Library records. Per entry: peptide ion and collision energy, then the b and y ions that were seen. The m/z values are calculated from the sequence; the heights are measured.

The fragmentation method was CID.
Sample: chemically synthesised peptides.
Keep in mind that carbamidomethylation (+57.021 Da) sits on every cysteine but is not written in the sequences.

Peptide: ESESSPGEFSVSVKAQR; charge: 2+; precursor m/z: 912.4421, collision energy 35
303.178 2 y2
374.215 9 y3
502.310 24 y4
601.378 9 y5
604.325 3 y11²⁺
617.241 2 b6
652.852 74 y12²⁺
688.410 44 y6
696.367 20 y13²⁺
739.884 24 y14²⁺
787.478 15 y7
803.305 5 b8
804.405 9 y15²⁺
847.921 17 y16²⁺
874.510 38 y8
950.374 3 b9
1021.579 45 y9
1136.474 3 b11
1150.621 6 y10
1207.643 11 y11
1304.696 100 y12
1322.575 3 b13
1391.728 8 y13
1450.670 2 b14
1478.760 3 y14
1521.707 2 b15
1649.765 5 b16

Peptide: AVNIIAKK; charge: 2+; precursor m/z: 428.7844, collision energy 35
147.113 11 y1
171.113 22 b2
275.208 4 y2
285.156 24 b3
343.732 56 y6²⁺
346.245 17 y3
355.732 1 b7²⁺
393.266 22 y7²⁺
398.240 85 b4
459.329 49 y4
511.324 10 b5
572.413 22 y5
582.361 8 b6
686.456 100 y6
710.456 6 b7

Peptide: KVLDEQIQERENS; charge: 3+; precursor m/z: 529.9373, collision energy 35
220.093 4 y2
293.166 7 b5²⁺
317.643 3 y5²⁺
341.255 2 b3
349.135 6 y3
357.195 10 b6²⁺
381.672 30 y6²⁺
413.737 51 b7²⁺
438.215 16 y7²⁺
456.282 3 b4
477.766 61 b8²⁺
502.244 2 y8²⁺
505.237 21 y4
542.288 15 b9²⁺
566.765 2 y9²⁺
585.324 7 b5
620.338 18 b10²⁺
624.279 1 y10²⁺
634.279 60 y5
680.821 2 y11²⁺
684.859 47 b11²⁺
713.383 30 b6
730.355 14 y12²⁺
741.881 100 b12²⁺
762.338 82 y6
826.467 23 b7
875.422 4 y7
954.525 2 b8

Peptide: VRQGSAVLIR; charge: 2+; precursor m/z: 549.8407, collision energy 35
175.119 26 y1
256.177 18 b2
288.203 7 y2
349.701 3 b7²⁺
384.235 14 b3
401.287 17 y3
406.243 6 b8²⁺
441.257 2 b4
462.785 4 b9²⁺
500.355 23 y4
528.289 4 b5
571.393 14 y5
599.326 11 b6
658.425 13 y6
698.394 41 b7
715.446 53 y7
811.478 66 b8
843.505 100 y8
924.562 62 b9

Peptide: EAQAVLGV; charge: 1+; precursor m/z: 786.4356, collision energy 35
329.146 12 b3
387.260 4 y4
400.183 17 b4
458.297 4 y5
499.251 79 b5
612.335 100 b6
669.357 29 b7

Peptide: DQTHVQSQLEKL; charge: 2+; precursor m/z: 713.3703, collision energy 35
244.093 6 b2
260.197 17 y2
345.140 4 b3
355.167 3 b6²⁺
389.239 7 y3
398.683 3 b7²⁺
423.240 1 y7²⁺
462.712 6 b8²⁺
472.774 2 y8²⁺
482.199 23 b4
502.324 12 y4
519.254 7 b9²⁺
541.304 22 y9²⁺
581.268 48 b5
583.775 7 b10²⁺
591.828 36 y10²⁺
630.382 7 y5
647.823 17 b11²⁺
655.857 26 y11²⁺
717.414 3 y6
796.358 8 b7
845.473 41 y7
924.417 33 b8
944.541 44 y8
1037.501 41 b9
1081.600 25 y9
1166.544 100 b10
1182.648 11 y10

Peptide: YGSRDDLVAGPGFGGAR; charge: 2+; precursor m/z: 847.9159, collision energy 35
360.199 3 y4
464.225 8 b4
501.280 1 y11²⁺
507.267 8 y5
558.793 4 y12²⁺
564.289 1 y6
579.252 29 b5
616.307 1 y13²⁺
661.342 13 y7
694.279 91 b6
696.831 1 b14²⁺
718.363 35 y8
725.341 1 b15²⁺
737.873 3 y15²⁺
789.400 43 y9
807.363 10 b7
888.469 22 y10
906.432 19 b8
977.469 21 b9
1001.553 100 y11
1034.490 15 b10
1116.580 40 y12
1188.564 3 b12
1231.607 12 y13
1335.633 5 b13
1392.654 3 b14
1449.676 1 b15
1520.713 6 b16

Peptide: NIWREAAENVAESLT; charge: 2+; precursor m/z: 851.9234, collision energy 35
320.182 4 y3
414.214 9 b3
449.224 7 y4
520.261 13 y5
542.762 11 b9²⁺
570.315 9 b4
592.296 28 b10²⁺
619.330 11 y6
627.815 30 b11²⁺
692.336 26 b12²⁺
699.357 9 b5
733.373 22 y7
735.852 100 b13²⁺
738.360 9 y13²⁺
770.394 41 b6
792.394 78 b14²⁺
794.902 2 y14²⁺
841.432 11 b7
933.452 9 y9
970.474 59 b8
1004.490 2 y10
1084.517 20 b9
1133.532 2 y11
1183.585 70 b10
1254.623 28 b11
1289.633 2 y12
1383.665 35 b12
1470.697 7 b13